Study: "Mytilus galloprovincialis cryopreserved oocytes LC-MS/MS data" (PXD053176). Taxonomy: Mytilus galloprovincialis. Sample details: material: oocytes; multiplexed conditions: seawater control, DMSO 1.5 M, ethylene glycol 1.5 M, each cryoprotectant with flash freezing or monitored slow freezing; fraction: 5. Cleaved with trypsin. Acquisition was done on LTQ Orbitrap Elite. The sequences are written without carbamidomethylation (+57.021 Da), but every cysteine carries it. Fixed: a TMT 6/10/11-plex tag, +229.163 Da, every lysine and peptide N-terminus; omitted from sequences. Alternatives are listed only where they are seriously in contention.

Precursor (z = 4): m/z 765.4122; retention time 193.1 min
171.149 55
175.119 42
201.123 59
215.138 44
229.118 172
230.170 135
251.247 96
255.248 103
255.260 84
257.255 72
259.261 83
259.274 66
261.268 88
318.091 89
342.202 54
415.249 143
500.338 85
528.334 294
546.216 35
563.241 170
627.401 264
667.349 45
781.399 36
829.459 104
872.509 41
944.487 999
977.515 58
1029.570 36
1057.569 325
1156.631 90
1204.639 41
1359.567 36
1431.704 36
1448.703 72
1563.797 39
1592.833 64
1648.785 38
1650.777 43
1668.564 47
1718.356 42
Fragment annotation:
| m/z | ion |
|---|---|
| 175.119 | y1 +R |
| 563.241 | y4 +PMC |
| 977.515 | y6 +GK |
| 1204.639 | y8 +NL |
| 667.349 | y9++ +E |
| 1448.703 | y10 +D |
| 781.399 | y11++ +I |
| 415.249 | b2 +GQ |
| 528.334 | b3 +L |
| 627.401 | b4 +V |
| 829.459 | b6 +SD |
| 944.487 | b7 +D |
| 1057.569 | b8 +L |
| 1156.631 | b9 +V |
| 546.216 | y4-NH3 |
| 1431.704 | y10-NH3 |
| 500.338 | a3 |
| 1029.570 | a8 |
| 201.123 | internal DL-CO |
| 229.118 | internal DL |
| 318.091 | internal SDD |
| 342.202 | internal VEL |
| 230.170 | tag ion |
Peptide: GQLVSDDLVVELIDENLGKPMCR
How sure: 99%
Calculated mass: 3057.6244 Da; Error: -1.5 ppm; Share of listed intensity explained: 76%; Bond coverage: 14 of 22; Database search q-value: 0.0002; Protein match: Adenylate kinase (MGAL_10B014075, A0A8B6GKD6); Protein positions: 68-90; Organism: Mytilus galloprovincialis; Precursor neutral mass: 3057.620 Da; Residues whose order the peaks leave open: G1-Q2, S5-D6, V10-L12, N16-L17, G18-K19, P20-C22